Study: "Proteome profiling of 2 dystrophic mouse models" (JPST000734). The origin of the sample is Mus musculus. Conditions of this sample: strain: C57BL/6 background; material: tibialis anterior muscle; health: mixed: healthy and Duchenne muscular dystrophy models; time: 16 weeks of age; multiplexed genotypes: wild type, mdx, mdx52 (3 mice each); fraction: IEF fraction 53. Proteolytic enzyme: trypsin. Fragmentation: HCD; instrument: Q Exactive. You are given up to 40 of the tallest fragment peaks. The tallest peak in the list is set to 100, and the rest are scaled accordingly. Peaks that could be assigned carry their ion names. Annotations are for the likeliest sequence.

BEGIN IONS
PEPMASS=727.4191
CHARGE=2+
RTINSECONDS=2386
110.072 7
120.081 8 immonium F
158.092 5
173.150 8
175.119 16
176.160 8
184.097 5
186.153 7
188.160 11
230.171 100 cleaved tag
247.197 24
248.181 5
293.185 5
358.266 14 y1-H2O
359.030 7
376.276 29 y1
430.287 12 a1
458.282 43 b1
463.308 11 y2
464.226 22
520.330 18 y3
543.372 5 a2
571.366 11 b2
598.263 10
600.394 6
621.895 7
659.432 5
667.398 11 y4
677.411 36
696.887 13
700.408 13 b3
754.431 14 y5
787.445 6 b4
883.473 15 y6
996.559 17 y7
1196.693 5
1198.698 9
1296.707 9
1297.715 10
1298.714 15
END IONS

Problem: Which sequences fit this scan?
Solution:
  (tmt)-K(succ)IESFGSK(tmt) (confidence 90%)

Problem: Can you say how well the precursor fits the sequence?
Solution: Taking 727.4188 as the calculated m/z, the error equals +0.5 ppm.

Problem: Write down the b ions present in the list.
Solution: b1, b2, b3 and b4.

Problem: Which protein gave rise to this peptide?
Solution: Peptidyl-prolyl cis-trans isomerase F, mitochondrial (Ppif, Q99KR7), residues 182 to 189.